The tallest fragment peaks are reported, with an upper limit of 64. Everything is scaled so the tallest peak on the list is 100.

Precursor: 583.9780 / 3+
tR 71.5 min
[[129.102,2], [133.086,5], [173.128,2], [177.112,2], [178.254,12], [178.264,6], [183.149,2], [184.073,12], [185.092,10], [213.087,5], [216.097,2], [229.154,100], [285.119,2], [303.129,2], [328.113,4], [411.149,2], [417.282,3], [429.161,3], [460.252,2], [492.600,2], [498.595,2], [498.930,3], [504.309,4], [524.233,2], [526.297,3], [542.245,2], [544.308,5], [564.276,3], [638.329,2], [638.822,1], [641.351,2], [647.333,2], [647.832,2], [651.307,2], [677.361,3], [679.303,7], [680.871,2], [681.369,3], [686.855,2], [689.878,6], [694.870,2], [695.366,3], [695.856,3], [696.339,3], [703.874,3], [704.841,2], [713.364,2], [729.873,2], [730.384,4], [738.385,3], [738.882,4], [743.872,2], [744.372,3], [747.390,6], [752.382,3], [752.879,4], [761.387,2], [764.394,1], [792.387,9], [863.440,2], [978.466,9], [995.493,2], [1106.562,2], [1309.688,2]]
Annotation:
m/z 229.154: y2 +PL
m/z 213.087: b2 +DP
m/z 328.113: b3 +D
m/z 429.161: b4 +T
m/z 542.245: b5 +L
m/z 679.303: b6 +H
m/z 792.387: b7 +I
m/z 978.466: b8 +W
m/z 1106.562: b9 +K
m/z 704.841: b12 2+ +TNS
m/z 761.387: b13 2+ +L
m/z 411.149: b4-H2O
m/z 524.233: b5-H2O
m/z 752.382: b13-H2O 2+
m/z 752.879: b13-NH3 2+
m/z 185.092: a2
m/z 651.307: a6
m/z 764.394: a7
m/z 216.097: internal TN
m/z 285.119: internal TNS-H2O
m/z 303.129: internal TNS
m/z 564.276: internal PDTLH
m/z 677.361: internal PDTLHI
First choice: DPDTLHIWKTNSLPL, probability 99%
Monoisotopic mass: 1748.9097 Da; Error: +1.4 ppm; Bonds covered: 10 of 14; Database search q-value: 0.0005; Protein match: Plexin-D1 (PLXND1, Q9Y4D7); Location: 1755-1769; Taxon: Homo sapiens; Residues whose order the peaks leave open: D1-P2, T10-S12, P14-L15

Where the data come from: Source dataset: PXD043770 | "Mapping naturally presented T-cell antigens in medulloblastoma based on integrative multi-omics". The specimen is from Homo sapiens. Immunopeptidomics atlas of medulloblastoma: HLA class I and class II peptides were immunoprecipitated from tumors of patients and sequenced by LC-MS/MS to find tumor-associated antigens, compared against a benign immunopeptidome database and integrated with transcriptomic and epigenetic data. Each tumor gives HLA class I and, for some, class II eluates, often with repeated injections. Sample conditions: material: brain tumor tissue; clinical group: medulloblastoma; extract: HLA class II immunoprecipitation (Tü39 and L243). A protease was not used on the sample before the peptides were measured. MS/MS on Orbitrap Fusion Lumos, fragmentation by HCD.